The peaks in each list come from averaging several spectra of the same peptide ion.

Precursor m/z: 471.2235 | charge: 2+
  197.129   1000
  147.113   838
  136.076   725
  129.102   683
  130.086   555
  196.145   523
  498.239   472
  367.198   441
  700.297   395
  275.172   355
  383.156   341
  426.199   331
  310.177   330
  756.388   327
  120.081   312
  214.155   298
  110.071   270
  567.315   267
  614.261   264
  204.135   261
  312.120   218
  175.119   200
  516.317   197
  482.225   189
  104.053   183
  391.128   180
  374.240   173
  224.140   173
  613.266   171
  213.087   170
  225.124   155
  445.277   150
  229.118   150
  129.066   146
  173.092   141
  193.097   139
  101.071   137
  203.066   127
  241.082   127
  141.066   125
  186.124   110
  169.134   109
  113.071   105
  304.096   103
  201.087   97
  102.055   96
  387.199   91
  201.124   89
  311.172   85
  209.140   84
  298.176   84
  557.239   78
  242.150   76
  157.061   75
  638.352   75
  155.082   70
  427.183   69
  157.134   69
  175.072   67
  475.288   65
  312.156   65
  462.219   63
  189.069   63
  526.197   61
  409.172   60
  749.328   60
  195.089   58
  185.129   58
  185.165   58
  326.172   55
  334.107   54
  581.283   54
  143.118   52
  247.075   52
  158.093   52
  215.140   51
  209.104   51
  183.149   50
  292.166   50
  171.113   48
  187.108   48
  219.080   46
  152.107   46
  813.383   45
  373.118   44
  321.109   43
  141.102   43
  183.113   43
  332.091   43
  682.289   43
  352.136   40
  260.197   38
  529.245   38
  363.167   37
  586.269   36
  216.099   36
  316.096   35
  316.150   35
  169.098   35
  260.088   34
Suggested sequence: QLSDMGYK (99%)
Modifications: none
Cleavages seen: 7 of 7
From protein: Isocitrate lyase (aceA, P0A9G6)
Assigned peaks:
101.071 → a1
104.053 → immonium M
129.102 → y1-18
130.086 → y1-17
136.076 → immonium Y
147.113 → y1
214.155 → a2
224.140 → b2-18
225.124 → b2-17
242.150 → b2
292.166 → y2-18
304.096 → int. DMG
310.177 → y2
311.172 → b3-18
312.156 → b3-17
316.096 → int. SDM-18
316.150 → int. LSD
334.107 → int. SDM
352.136 → int. MGY
367.198 → y3
391.128 → int. SDMG
426.199 → b4-18
427.183 → b4-17
462.219 → parent-18^2
498.239 → y4
557.239 → b5-18
613.266 → y5
614.261 → b6-18
682.289 → y6-18
700.297 → y6
813.383 → y7

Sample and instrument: Biological source: Escherichia coli. The peptide ions were fragmented by HCD.